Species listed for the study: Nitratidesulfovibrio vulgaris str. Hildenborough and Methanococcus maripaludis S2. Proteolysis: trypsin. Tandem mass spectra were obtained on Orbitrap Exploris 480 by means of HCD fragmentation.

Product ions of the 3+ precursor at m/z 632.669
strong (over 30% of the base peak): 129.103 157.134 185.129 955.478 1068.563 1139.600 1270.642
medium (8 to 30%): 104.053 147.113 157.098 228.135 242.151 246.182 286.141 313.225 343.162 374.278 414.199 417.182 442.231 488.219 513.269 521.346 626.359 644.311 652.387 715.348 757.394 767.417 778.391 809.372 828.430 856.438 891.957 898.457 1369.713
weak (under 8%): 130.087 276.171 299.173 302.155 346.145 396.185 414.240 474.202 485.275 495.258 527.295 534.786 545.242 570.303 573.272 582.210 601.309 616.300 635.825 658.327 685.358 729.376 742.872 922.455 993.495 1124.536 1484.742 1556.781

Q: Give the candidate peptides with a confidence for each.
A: IAGVADVMALGMDMFKVK - almost certain

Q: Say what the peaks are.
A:
y1: 147.113
y2: 246.182
y3: 374.278
y4: 521.346
y5: 652.387
y6: 767.417
y7: 898.457
y8: 955.478
y9: 1068.563
y9 2+: 534.786
y10: 1139.600
y10 2+: 570.303
y11: 1270.642
y11 2+: 635.825
y12: 1369.713
y12 2+: 685.358
y13: 1484.742
y13 2+: 742.872
y14 2+: 778.391
y16 2+: 856.438
y17 2+: 891.957
b2: 185.129
b3: 242.151
b7: 626.359
b8: 757.394
b9: 828.430
y1-H2O: 129.103
y1-NH3: 130.087
a2: 157.134
GV internal: 157.098
AGV internal: 228.135
FK internal: 276.171
VAD internal: 286.141
AGVA internal: 299.173
VMA internal: 302.155
GVAD internal: 343.162
DVM internal: 346.145
ADVM internal: 417.182
M immonium: 104.053

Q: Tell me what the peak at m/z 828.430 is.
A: Ion: b9. m/z: 828.430. Corresponds to the first 9 residues (IAGVADVMA), charge 1+.

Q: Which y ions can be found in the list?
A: y1, y2, y3, y4, y5, y6, y7, y8, y9, y10, y11, y12, y13, y14, y16 and y17.

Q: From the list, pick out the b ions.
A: b2, b3, b7, b8 and b9.